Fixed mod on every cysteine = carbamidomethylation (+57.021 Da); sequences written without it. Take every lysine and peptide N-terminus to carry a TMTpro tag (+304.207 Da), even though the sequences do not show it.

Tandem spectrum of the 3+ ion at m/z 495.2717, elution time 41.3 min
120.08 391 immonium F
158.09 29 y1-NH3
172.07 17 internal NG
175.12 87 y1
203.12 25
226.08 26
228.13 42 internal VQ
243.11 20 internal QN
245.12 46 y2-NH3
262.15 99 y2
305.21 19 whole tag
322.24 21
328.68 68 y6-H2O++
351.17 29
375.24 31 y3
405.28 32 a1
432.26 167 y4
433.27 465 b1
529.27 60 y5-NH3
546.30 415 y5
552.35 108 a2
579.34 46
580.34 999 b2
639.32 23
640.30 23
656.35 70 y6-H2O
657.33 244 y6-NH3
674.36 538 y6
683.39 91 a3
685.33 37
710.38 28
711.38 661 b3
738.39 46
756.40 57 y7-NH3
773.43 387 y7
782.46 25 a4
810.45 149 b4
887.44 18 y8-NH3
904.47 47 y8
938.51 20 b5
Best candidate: QFMVQNGLSR, probability 99%
Formula: C58[13C]7H107N17[15N]2O18S | Precursor mass error: -0.3 ppm | Matched intensity: 95% | Cleavages seen: 9 of 9 | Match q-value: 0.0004 | Termini: one end was not made by the enzyme

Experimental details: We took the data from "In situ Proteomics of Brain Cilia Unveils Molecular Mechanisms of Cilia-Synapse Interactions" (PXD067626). Sample: Mus musculus. Experimental condition: extract: streptavidin-enriched biotinylated proteins; fraction: fraction 10. Digestion enzyme: trypsin. Precursor fragmentation: HCD.